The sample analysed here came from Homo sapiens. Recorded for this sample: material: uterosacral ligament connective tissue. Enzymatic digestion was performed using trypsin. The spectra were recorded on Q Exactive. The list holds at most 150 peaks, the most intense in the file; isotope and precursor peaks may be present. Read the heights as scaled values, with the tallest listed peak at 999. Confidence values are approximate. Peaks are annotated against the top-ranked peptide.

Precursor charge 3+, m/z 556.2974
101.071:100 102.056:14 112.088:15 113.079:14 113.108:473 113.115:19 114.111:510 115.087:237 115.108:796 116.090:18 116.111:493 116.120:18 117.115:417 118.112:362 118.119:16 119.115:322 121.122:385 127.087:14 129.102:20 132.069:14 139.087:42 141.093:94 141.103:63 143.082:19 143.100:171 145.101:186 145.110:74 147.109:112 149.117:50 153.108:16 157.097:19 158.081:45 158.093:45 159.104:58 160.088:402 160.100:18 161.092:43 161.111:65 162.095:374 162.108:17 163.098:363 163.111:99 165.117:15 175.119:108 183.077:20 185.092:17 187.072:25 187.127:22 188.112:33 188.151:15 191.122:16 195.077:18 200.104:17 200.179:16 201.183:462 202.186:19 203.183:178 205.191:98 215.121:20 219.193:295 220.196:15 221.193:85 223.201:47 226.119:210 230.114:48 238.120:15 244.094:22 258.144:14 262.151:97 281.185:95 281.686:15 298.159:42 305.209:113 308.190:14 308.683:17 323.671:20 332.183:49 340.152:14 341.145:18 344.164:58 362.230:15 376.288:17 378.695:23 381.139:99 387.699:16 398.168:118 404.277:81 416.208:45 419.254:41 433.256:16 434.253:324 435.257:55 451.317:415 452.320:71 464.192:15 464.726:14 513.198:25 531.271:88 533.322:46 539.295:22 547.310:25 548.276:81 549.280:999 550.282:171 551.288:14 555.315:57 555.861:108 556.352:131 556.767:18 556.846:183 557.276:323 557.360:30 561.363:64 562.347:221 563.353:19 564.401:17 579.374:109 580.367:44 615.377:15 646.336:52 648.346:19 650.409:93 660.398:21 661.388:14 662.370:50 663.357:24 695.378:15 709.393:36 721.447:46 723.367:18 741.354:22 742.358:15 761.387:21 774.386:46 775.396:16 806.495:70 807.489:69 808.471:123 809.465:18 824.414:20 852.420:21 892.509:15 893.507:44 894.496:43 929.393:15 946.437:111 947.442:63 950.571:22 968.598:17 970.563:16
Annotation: 451.32 = y1; 579.37 = y2; 650.41 = y3; 721.45 = y4; 434.25 = b1; 549.28 = b2; 646.34 = b3; 774.39 = b4; 946.44 = b6; 561.36 = y2-18; 562.35 = y2-17; 531.27 = b2-18; 244.09 = internal GDA; 341.15 = internal DPQ; 398.17 = internal DPQG; 101.07 = Q immonium; 102.06 = E immonium; 305.21 = whole tag; 113.11 = reporter ion; 113.12 = reporter ion; 114.11 = reporter ion; 115.11 = reporter ion; 116.11 = reporter ion; 116.12 = reporter ion; 117.12 = reporter ion; 118.11 = reporter ion; 118.12 = reporter ion; 119.12 = reporter ion; 121.12 = reporter ion; 435.26 = b1+i; 452.32 = y1+i; 550.28 = b2+i; 551.29 = b2+2i; 563.35 = y2-17+i; 775.40 = b4+i; 947.44 = b6+i
Top hit: (+304.21)-EDPQGDAAQK(+304.21)
Probability correct: 99%
Modifications: an iTRAQ 8-plex tag on the N-terminus and an iTRAQ 8-plex tag on K10 | Precursor error: -4.8 ppm | Intensity explained: 50% | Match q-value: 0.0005 | Organism: Homo sapiens | Measured neutral mass: 1665.870 Da | Peptide ends: one end was not made by the enzyme